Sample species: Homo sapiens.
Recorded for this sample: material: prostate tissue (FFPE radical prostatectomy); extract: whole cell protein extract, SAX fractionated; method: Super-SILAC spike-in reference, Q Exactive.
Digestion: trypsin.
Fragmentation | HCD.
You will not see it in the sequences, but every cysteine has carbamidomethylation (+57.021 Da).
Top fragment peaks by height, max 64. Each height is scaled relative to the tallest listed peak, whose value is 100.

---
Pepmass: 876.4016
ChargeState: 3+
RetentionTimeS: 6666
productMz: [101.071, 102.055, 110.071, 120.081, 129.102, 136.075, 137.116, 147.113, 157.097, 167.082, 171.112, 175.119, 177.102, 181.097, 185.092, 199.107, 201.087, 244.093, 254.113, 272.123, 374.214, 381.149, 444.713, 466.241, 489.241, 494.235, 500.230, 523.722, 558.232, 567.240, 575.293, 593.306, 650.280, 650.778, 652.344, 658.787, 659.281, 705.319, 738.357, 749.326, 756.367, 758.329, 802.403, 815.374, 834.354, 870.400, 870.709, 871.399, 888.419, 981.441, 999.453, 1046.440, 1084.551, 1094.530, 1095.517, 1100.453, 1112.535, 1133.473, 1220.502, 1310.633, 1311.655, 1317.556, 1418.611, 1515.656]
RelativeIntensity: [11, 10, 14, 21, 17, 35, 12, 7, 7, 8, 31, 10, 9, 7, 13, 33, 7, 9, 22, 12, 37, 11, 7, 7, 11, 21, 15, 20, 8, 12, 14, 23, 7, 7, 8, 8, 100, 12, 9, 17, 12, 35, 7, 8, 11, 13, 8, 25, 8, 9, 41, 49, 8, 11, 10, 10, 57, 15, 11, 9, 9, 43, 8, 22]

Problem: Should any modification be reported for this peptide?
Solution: Modified: yes (deamidation on N21).

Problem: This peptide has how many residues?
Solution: It has 24 residues.

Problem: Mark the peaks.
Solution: 175.119 = y1; 374.214 = y3; 489.241 = y4; 705.319 = y6; 834.354 = y7; 1046.440 = y9; 523.722 = y9^2; 1133.473 = y10; 567.240 = y10^2; 1220.502 = y11; 1317.556 = y12; 659.281 = y12^2; 1418.611 = y13; 1515.656 = y14; 758.329 = y14^2; 244.093 = b3; 381.149 = b4; 494.235 = b5; 593.306 = b6; 756.367 = b7; 871.399 = b8; 999.453 = b9; 500.230 = b9^2; 1112.535 = b10; 1310.633 = b12; 558.232 = y10-H2O^2; 650.280 = y12-H2O^2; 749.326 = y14-H2O^2; 575.293 = b6-H2O; 738.357 = b7-H2O; 981.441 = b9-H2O; 1094.530 = b10-H2O; 1095.517 = b10-NH3; 888.419 = b17-H2O^2; 102.055 = a1; 466.241 = a5; 870.400 = prec-H2O^3; 157.097 = int PS-CO; 167.082 = int PS-H2O; 171.112 = int PT-CO; 181.097 = int PT-H2O; 185.092 = int PS; 199.107 = int PT; 254.113 = int PSS-H2O; 272.123 = int PSS; 101.071 = imm. Q; 110.071 = imm. H; 136.075 = imm. Y; 650.778 = y12-H2O^2 iso1

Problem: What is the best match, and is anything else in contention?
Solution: EGGHIVYDQLPTPSSPDESEN[+0.9840]QAR
Posterior probability: 95%